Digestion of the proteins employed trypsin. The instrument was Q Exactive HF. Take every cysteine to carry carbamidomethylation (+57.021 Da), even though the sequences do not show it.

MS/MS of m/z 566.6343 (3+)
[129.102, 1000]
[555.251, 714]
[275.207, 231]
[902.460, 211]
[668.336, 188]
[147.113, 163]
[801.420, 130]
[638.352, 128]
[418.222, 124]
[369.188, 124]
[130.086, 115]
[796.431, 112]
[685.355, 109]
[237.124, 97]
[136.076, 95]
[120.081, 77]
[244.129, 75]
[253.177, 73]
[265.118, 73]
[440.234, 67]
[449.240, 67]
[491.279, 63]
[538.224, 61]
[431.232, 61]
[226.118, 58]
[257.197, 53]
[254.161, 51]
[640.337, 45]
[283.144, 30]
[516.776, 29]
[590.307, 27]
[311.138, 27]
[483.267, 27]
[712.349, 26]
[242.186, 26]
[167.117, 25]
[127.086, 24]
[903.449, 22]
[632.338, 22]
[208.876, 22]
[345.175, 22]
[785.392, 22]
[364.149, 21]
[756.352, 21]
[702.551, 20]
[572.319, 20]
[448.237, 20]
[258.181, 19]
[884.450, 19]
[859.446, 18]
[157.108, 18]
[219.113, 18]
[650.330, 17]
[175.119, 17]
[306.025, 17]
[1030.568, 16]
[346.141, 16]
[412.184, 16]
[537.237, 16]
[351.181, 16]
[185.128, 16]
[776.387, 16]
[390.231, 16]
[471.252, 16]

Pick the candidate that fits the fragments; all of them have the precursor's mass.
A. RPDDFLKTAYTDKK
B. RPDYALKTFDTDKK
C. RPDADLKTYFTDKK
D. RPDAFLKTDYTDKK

Option C. The number of matched b and y ions is 8 for A, 8 for B, 18 for C and 9 for D.

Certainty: confident
Peak labels: 147.113 y1+ +K, 275.207 y2+ +K, 390.231 y3+ +D, 491.279 y4+ +T, 638.352 y5+ +F, 801.420 y6+ +Y, 902.460 y7+ +T, 1030.568 y8+ +K, 572.319 y9++ +L, 254.161 b2+ +RP, 369.188 b3+ +D, 440.234 b4+ +A, 555.251 b5+ +D, 668.336 b6+ +L, 796.431 b7+ +K, 449.240 b8++ +T, 712.349 b12++, 776.387 b13++ +K, 129.102 y1-H2O+, 130.086 y1-NH3+, 257.197 y2-H2O+, 258.181 y2-NH3+, 884.450 y7-H2O+, 351.181 b3-H2O+, 537.237 b5-H2O+, 538.224 b5-NH3+, 650.330 b6-H2O+, 640.337 a6+, 237.124 int(TY-CO), 242.186 int(LK), 244.129 int(DK), 265.118 int(TY), 283.144 int(YF-CO), 311.138 int(YF), 345.175 int(TDK), 346.141 int(FTD-H2O), 364.149 int(FTD), 412.184 int(TYF), 120.081 Imm-F, 136.076 Imm-Y